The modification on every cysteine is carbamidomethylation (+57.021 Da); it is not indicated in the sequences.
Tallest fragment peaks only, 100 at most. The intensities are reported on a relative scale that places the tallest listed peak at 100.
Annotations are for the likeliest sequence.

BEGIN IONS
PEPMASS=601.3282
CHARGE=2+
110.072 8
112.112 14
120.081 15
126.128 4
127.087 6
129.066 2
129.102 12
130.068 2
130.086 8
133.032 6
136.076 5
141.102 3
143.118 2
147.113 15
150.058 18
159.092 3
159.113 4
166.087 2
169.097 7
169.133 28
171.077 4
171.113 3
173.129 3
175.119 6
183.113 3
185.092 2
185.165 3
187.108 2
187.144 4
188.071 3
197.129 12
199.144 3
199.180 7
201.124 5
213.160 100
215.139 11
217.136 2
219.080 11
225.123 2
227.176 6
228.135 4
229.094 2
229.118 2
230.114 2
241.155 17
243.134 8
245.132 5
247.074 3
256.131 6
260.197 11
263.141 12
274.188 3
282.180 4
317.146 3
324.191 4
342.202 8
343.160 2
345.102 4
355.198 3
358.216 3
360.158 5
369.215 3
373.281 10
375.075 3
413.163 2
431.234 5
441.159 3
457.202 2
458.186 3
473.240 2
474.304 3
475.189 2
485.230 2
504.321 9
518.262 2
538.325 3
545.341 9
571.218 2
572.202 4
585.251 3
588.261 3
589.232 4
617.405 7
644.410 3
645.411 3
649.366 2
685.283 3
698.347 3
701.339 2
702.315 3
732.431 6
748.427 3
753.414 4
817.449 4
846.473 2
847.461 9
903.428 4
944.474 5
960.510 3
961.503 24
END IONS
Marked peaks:
m/z 213.16: a2
m/z 961.50: y8
m/z 241.16: b2
m/z 147.11: y1
m/z 129.10: y1-H2O
m/z 260.20: y2
m/z 373.28: y3
m/z 504.32: y4
m/z 130.09: y1-NH3
m/z 617.41: y5
m/z 732.43: y6
m/z 944.47: y8-NH3
m/z 360.16: internal DIM
m/z 345.10: internal DND
m/z 358.22: internal IML
m/z 458.19: internal LDND
m/z 585.25: b5
m/z 343.16: internal LDN
m/z 846.47: y7
m/z 473.24: internal DIML
Leading candidate: [+26.0157]-TLDNDIMLIK (likely, 75%)
Observed mass: 1200.642 Da

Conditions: Organism of origin: Mus musculus. Experimental condition: material: testis; genotype: wild type; time: adult; extract: immunoprecipitate. The proteins underwent trypsin digestion. The instrument in this experiment was Q Exactive. Processing: isotope clusters collapsed and converted to charge 1; other peaks left as measured.